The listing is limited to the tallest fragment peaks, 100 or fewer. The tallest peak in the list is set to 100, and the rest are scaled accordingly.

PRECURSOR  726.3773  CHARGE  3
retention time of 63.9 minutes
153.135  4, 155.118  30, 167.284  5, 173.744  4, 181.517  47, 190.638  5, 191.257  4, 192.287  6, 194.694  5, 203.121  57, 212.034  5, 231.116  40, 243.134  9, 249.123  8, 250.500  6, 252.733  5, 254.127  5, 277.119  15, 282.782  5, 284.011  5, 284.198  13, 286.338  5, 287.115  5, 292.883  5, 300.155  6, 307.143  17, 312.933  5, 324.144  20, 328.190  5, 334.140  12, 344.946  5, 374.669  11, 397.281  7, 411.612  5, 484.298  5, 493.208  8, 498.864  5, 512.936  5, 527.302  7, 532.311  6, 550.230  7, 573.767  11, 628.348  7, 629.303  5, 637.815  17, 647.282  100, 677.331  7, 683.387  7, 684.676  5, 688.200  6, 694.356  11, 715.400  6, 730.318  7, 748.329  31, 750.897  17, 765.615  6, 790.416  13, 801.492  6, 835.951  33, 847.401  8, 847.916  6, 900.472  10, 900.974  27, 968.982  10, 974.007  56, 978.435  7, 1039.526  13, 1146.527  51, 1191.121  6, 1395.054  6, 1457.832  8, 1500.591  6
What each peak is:
307.143  y2 +C[Carbamidomethyl]K
493.208  y4 +AD
550.230  y5 +G
647.282  y6 +P
324.144  y6++
748.329  y7 +T
374.669  y7++
847.401  y8 +V
978.435  y9 +M
1146.527  y11 +PA
573.767  y11++
637.815  y12++ +K
694.356  y13++ +L
750.897  y14++ +L
835.951  y16++ +GI
900.472  y17++ +E
974.007  y18++ +F
1039.526  y19++ +M
231.116  b2 +VM
677.331  b6
790.416  b7 +L
715.400  b13++
730.318  y7-H2O
629.303  y12-NH3++
203.121  a2
249.123  internal FE-CO
277.119  internal FE
284.198  internal GIL
300.155  internal EGI
334.140  internal FEG
397.281  internal GILL
Match: VMFEGILLKPAMVTPGADC[Carbamidomethyl]K
Estimated confidence: 99%
Elemental formula: C97H161N23O27S3 | Mass error: +0.3 ppm | Matched intensity: 66% | Stretches of unproven order: G5-I6, P10-A11, A17-D18, C19-K20

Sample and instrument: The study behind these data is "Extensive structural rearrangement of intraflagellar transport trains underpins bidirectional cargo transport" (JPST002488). Sample origin: Chlamydomonas reinhardtii. Sample conditions: strain: CC-4422 (dhc1b-3, mt+); genotype: dhc1b-3 temperature-sensitive dynein-2 heavy chain mutant; material: cilia; treatment: 34 °C for 10 hours, in situ DSSO cross-linking; medium: Tris-acetate-phosphate (TAP); extract: DSSO cross-linked peptides, size exclusion chromatography fraction; fraction: SEC C4. Digest: trypsin. Acquired on Orbitrap Eclipse.